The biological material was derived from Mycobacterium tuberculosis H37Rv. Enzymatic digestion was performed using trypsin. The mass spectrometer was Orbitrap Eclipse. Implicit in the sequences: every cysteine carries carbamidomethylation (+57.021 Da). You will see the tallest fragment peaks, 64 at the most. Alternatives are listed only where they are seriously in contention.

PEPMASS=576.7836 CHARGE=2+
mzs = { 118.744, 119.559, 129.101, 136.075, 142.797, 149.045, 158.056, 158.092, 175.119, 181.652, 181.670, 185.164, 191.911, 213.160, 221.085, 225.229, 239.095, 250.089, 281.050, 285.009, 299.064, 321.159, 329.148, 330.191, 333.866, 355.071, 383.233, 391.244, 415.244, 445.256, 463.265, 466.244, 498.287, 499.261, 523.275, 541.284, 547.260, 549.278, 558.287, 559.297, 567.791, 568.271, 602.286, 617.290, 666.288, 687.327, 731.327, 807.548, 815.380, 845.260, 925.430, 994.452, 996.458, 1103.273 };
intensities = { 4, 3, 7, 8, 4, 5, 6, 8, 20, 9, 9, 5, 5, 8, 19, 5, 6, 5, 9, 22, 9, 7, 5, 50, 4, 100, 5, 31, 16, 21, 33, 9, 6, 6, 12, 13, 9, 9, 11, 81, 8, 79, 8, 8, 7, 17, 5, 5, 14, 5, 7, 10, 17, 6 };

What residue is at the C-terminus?
Residue: arginine (R).

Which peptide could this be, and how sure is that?
- RAACVEQYR (confidence 99%)

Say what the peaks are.
- 175.12: y_1 +R
- 466.24: y_3 +QY
- 925.43: y_7
- 996.46: y_8 +A
- 558.29: b_5
- 687.33: b_6 +E
- 815.38: b_7 +Q
- 158.09: y_1-17
- 321.16: y_2-17
- 568.27: parent-17^2+
- 136.08: imm. Y

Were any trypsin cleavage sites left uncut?
The enzyme failed to cut after R1, giving a count of 1.

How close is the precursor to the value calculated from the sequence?
Referenced to the computed m/z of 576.7826, the error is +1.8 ppm.

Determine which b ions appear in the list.
b5, b6 and b7.